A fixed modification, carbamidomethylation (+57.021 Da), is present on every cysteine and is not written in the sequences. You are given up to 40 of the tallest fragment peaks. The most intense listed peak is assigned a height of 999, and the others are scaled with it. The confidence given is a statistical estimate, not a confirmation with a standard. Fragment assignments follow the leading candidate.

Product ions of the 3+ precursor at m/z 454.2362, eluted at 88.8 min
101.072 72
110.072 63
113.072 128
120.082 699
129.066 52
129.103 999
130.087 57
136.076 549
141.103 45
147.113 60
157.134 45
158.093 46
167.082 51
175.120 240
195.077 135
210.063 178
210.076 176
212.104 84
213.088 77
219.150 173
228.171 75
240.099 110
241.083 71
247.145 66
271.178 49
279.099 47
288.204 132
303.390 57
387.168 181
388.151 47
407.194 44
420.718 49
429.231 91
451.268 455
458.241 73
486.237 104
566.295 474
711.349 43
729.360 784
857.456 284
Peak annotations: 175.120 is y1 +R | 288.204 is y2 +L | 451.268 is y3 +Y | 566.295 is y4 +D | 729.360 is y5 +Y | 857.456 is y6 +K | 429.231 is y6^2+ | 158.093 is y1-NH3 | 271.178 is y2-NH3 | 711.349 is y5-H2O | 420.718 is y6-NH3^2+ | 240.099 is b2-H2O | 241.083 is b2-NH3 | 387.168 is b3-H2O | 388.151 is b3-NH3 | 486.237 is b4-H2O | 101.072 is a1 | 219.150 is FV-CO internal | 228.171 is VK internal | 247.145 is FV internal | 279.099 is YD internal | 407.194 is KYD internal | 120.082 is Imm-F | 136.076 is Imm-Y
Interpretation: QEFVKYDYLR 99%
Chemical formula: C64H93N15O18
Theoretical neutral mass: 1359.6823 Da
Intensity explained: 68%
Bonds covered: 6 of 9
From protein: Levy, isoform A (levy, Q9W1N3)
Protein's organism: Drosophila melanogaster
Precursor neutral mass: 1359.687 Da

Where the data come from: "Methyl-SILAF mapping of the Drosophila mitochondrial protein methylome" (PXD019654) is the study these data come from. Biological source: Drosophila melanogaster. Enzyme used for proteolysis: trypsin. Peptides were fragmented with HCD.